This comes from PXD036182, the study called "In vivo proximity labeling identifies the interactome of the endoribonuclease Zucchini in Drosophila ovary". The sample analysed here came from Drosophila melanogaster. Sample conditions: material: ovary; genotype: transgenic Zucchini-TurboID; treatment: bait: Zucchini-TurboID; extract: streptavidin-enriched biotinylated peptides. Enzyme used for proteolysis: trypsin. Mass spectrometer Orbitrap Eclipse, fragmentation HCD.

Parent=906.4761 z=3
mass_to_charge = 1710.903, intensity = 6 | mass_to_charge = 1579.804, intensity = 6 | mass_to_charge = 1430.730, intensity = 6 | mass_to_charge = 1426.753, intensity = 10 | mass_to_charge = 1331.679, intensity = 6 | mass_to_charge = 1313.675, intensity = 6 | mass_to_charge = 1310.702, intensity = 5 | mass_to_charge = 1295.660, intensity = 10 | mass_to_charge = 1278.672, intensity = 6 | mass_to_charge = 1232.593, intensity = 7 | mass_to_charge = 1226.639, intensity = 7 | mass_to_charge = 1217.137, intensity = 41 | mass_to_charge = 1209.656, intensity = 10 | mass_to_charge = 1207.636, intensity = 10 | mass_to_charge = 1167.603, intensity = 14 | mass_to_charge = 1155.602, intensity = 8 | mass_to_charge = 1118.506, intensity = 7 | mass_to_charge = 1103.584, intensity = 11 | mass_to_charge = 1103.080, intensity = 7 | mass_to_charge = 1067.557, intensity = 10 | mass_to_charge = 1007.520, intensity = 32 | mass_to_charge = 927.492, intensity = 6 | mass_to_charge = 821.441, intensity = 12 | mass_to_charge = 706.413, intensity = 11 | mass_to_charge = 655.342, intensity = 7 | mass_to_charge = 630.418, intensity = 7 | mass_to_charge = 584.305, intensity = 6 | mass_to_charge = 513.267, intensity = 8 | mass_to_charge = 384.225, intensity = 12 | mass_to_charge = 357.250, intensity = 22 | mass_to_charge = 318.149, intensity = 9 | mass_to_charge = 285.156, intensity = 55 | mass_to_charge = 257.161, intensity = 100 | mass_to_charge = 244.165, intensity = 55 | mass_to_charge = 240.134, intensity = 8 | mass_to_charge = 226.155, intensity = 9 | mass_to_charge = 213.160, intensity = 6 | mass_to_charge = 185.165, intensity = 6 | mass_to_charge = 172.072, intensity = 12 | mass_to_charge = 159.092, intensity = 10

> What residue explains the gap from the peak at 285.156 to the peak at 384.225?
That is a gap of 99.069, so it matches valine (V) (residue mass 99.068).

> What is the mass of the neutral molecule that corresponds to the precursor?
By the relation M = (m/z − 1.00728) × 3, M is 2716.406 Da.

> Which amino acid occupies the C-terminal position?
Lysine, i.e. K.

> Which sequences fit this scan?
[Carbamidomethyl]-NIVEAAAVRDITEASIWDSYVLPK
Conf.: 0.90

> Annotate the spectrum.
257.161 = a2; 244.165 = y2; 285.156 = b2; 1217.137 = y22²⁺; 1007.520 = y8; 357.250 = y3; 1167.603 = y21²⁺; 384.225 = b3; 821.441 = y7; 172.072 = b1; 706.413 = y6; 1103.584 = y9-NH3; 1209.656 = b11; 1207.636 = y10; 1067.557 = y19²⁺; 159.092 = imm(W); 226.155 = y2-H2O; 513.267 = b4; 1103.080 = y20²⁺; 655.342 = b6; 1710.903 = b16; 584.305 = b5; 1579.804 = b15-H2O; 213.160 = int(IV); 1278.672 = y11; 185.165 = int(IV-CO); 1310.702 = b12